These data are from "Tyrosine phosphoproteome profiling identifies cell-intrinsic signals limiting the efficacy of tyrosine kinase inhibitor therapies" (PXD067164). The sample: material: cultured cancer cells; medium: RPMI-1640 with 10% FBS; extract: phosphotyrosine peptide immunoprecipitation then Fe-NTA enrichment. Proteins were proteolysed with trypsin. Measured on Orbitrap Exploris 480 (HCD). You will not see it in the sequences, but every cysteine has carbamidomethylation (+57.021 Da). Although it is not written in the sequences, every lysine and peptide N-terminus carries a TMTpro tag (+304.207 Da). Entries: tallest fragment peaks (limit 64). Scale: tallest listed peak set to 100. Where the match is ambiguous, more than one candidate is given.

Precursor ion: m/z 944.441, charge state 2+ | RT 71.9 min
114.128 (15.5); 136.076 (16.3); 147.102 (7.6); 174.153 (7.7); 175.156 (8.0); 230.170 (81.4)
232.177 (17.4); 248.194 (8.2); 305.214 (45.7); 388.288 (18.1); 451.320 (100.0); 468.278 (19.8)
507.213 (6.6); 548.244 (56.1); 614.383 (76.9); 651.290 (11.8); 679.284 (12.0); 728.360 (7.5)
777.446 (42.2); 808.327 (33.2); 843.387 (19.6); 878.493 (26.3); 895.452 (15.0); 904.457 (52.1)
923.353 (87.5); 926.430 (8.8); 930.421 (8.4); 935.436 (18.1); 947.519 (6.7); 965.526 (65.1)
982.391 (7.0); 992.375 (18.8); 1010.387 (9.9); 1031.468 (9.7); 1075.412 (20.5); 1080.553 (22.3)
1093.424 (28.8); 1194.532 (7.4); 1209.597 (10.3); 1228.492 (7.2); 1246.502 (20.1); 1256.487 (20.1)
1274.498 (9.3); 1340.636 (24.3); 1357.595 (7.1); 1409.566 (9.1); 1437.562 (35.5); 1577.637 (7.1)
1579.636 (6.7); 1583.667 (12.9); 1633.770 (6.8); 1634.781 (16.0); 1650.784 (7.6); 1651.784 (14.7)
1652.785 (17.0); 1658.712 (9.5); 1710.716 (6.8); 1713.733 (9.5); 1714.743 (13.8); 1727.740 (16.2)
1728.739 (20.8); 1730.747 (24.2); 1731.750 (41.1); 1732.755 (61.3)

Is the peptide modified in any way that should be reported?
Yes. What should be reported: phosphorylation on Y1.

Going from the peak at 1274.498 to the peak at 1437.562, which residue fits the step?
Taking the difference yields 163.064, in agreement with tyrosine (Y), residue mass 163.063.

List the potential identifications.
1. Y(ph)MEDSTYYK: 0.99

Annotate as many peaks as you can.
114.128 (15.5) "?"; 136.076 (16.3) "immonium Y"; 147.102 (7.6) "?"; 174.153 (7.7) "?"; 175.156 (8.0) "?"; 230.170 (81.4) "?"
232.177 (17.4) "?"; 248.194 (8.2) "?"; 305.214 (45.7) "cleaved tag"; 388.288 (18.1) "?"; 451.320 (100.0) "y1"; 468.278 (19.8) "?"
507.213 (6.6) "?"; 548.244 (56.1) "b1"; 614.383 (76.9) "y2"; 651.290 (11.8) "a2"; 679.284 (12.0) "b2"; 728.360 (7.5) "?"
777.446 (42.2) "y3"; 808.327 (33.2) "b3"; 843.387 (19.6) "?"; 878.493 (26.3) "y4"; 895.452 (15.0) "precursor-H3PO4++"; 904.457 (52.1) "?"
923.353 (87.5) "b4"; 926.430 (8.8) "?"; 930.421 (8.4) "?"; 935.436 (18.1) "precursor-H2O++"; 947.519 (6.7) "y5-H2O"; 965.526 (65.1) "y5"
982.391 (7.0) "a5"; 992.375 (18.8) "b5-H2O"; 1010.387 (9.9) "b5"; 1031.468 (9.7) "?"; 1075.412 (20.5) "?"; 1080.553 (22.3) "y6"
1093.424 (28.8) "b6-H2O"; 1194.532 (7.4) "?"; 1209.597 (10.3) "y7"; 1228.492 (7.2) "?"; 1246.502 (20.1) "a7"; 1256.487 (20.1) "b7-H2O"
1274.498 (9.3) "b7"; 1340.636 (24.3) "y8"; 1357.595 (7.1) "?"; 1409.566 (9.1) "a8"; 1437.562 (35.5) "b8"; 1577.637 (7.1) "?"
1579.636 (6.7) "?"; 1583.667 (12.9) "?"; 1633.770 (6.8) "?"; 1634.781 (16.0) "?"; 1650.784 (7.6) "?"; 1651.784 (14.7) "?"
1652.785 (17.0) "?"; 1658.712 (9.5) "?"; 1710.716 (6.8) "?"; 1713.733 (9.5) "?"; 1714.743 (13.8) "?"; 1727.740 (16.2) "?"
1728.739 (20.8) "?"; 1730.747 (24.2) "?"; 1731.750 (41.1) "?"; 1732.755 (61.3) "?"

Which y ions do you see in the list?
y1, y2, y3, y4, y5, y6, y7 and y8.

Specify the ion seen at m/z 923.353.
m/z 923.353 is b4: the first 4 residues (YMED), charge 1+.